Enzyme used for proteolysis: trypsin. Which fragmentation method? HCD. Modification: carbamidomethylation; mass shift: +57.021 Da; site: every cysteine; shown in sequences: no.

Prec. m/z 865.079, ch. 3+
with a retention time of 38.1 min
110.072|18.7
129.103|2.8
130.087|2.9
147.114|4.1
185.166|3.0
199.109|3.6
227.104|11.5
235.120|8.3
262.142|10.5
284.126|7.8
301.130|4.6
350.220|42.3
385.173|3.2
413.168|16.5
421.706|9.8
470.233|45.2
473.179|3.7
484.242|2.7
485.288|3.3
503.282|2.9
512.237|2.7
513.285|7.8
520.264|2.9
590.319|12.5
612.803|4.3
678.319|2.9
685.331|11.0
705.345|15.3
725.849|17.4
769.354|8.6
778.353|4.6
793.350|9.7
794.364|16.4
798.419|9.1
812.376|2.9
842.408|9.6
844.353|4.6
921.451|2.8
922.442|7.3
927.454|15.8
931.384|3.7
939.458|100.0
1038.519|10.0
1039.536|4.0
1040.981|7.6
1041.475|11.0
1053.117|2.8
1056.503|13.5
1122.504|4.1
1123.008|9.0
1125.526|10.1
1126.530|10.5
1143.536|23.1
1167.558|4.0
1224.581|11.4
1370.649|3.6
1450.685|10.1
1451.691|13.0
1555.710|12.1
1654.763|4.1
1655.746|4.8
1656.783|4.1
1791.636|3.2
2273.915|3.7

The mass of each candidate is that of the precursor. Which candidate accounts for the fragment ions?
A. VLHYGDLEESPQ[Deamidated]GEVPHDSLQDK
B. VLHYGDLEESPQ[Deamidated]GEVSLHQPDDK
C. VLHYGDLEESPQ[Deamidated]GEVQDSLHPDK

Choose A, VLHYGDLEESPQ[Deamidated]GEVPHDSLQDK. Matched b and y ions: 28 for A, 23 for B and 23 for C.

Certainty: very high, 99%
Fragment ions:
147.114 y1
262.142 y2
503.282 y4
590.319 y5
705.345 y6
842.408 y7
421.706 y7²⁺
939.458 y8
470.233 y8²⁺
1038.519 y9
1167.558 y10
1224.581 y11
612.803 y11²⁺
1450.685 y13
725.849 y13²⁺
769.354 y14²⁺
1040.981 y19²⁺
1122.504 y20²⁺
794.364 y21³⁺
350.220 b3
513.285 b4
685.331 b6
798.419 b7
927.454 b8
1056.503 b9
1143.536 b10
1555.710 b14
778.353 b14²⁺
1654.763 b15
129.103 y1-H2O
130.087 y1-NH3
921.451 y8-H2O
922.442 y8-NH3
1125.526 b10-H2O
185.166 a2
485.288 a4
199.109 int(PQ[Deamidated]-CO)
227.104 int(PQ[Deamidated])
235.120 int(PH)
284.126 int(PQ[Deamidated]G)
301.130 int(HY)
413.168 int(PQ[Deamidated]GE)
473.179 int(HYGD)
512.237 int(PQ[Deamidated]GEV)
678.319 int(PHDSLQ)
110.072 imm. H
1041.475 y19²⁺ 13C
1123.008 y20²⁺ 13C
1126.530 b10-H2O 13C
1451.691 y13 13C